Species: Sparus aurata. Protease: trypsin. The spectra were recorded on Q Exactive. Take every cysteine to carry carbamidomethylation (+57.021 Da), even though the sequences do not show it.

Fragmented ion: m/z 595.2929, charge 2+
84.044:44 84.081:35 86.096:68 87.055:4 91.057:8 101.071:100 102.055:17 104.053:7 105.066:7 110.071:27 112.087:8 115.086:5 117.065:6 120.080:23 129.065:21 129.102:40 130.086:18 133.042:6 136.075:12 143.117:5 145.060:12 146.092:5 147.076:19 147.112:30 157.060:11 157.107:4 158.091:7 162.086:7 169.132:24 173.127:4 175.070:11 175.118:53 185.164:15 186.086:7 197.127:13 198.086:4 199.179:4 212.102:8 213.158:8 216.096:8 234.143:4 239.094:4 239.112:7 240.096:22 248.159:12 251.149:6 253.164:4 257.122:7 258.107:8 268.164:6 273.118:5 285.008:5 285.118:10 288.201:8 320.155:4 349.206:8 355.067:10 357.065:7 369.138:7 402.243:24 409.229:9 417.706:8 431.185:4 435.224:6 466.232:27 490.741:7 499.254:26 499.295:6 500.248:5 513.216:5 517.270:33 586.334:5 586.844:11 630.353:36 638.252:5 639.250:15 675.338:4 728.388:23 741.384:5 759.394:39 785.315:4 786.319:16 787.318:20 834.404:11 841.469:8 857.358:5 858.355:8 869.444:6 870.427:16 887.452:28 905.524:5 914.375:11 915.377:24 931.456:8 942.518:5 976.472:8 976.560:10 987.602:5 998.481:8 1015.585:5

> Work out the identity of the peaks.
175.118  y1 +R
288.201  y2 +L
402.243  y3 +N
517.270  y4 +D
630.353  y5 +L
759.394  y6 +E
887.452  y7 +Q
175.070  b2 +SS
431.185  b4 +QQ
157.107  y1-H2O
158.091  y1-NH3
499.254  y4-H2O
500.248  y4-NH3
741.384  y6-H2O
869.444  y7-H2O
870.427  y7-NH3
435.224  y7-H2O++
998.481  y8-NH3
157.060  b2-H2O
285.118  b3-H2O
147.076  a2
84.044  E-H2O immonium
86.096  L/I immonium
87.055  N immonium
101.071  Q immonium
102.055  E immonium
112.087  R-NH3 immonium

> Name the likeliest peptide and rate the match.
SSQQELDNLR
Reliability: 0.99
Other possibilities: -

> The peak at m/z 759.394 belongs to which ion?
m/z 759.394 is due to y6, that is, the last 6 residues (ELDNLR), charge 1+.

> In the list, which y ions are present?
y1, y2, y3, y4, y5, y6 and y7.